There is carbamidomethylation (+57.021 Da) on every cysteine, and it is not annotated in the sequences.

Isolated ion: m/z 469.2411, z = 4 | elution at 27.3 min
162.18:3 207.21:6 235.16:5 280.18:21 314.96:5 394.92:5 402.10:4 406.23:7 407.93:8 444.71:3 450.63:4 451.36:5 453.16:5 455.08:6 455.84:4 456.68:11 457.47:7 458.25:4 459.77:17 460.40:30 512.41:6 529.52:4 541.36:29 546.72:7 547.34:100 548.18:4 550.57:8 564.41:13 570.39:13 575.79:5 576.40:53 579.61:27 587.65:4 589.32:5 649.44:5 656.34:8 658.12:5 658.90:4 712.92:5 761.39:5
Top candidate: FSSQIHNNGQSDFR[+6.0201]PK[+6.0201] (prob. 0.99)
Mods: a heavy SILAC label on R14 and a heavy SILAC label on K16; Monoisotopic mass: 1872.9270 Da; Mass error: +4.4 ppm; Matched intensity: 55%; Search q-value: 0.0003; Source protein: Lysyl oxidase homolog 2 (Loxl2, P58022); Residues: 601-616; Species: Mus musculus
Assigned peaks: 547.34 = y14(3+) | 576.40 = y15(3+) | 541.36 = y4-H2O | 579.61 = y10-NH3(2+) | 280.18 = y4(2+) | 570.39 = y15-H2O(3+) | 235.16 = b2 | 712.92 = y12(2+) | 761.39 = y6

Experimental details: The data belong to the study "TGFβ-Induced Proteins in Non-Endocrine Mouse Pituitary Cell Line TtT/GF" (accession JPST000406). The sample under study is from Mus musculus. The study asks which proteins are induced by TGFβ in the mouse pituitary cell line TtT/GF, which has folliculostellate and pericyte-like properties. SILAC was used: vehicle-treated cells in light medium were mixed with heavy-labelled cells treated with TGFβ or with the TGFβ receptor I inhibitor SB431542, in three experiments, with fractionated samples measured twice. Experimental condition: strain: TtT/GF; material: cultured cells; silac mix: vehicle (light) and SB431542 TGFβ receptor I inhibitor (heavy); fraction: fraction 22. The protease here was trypsin. Measurements were performed with LTQ Orbitrap as the instrument. Fragment m/z values are accurate only to about 0.5.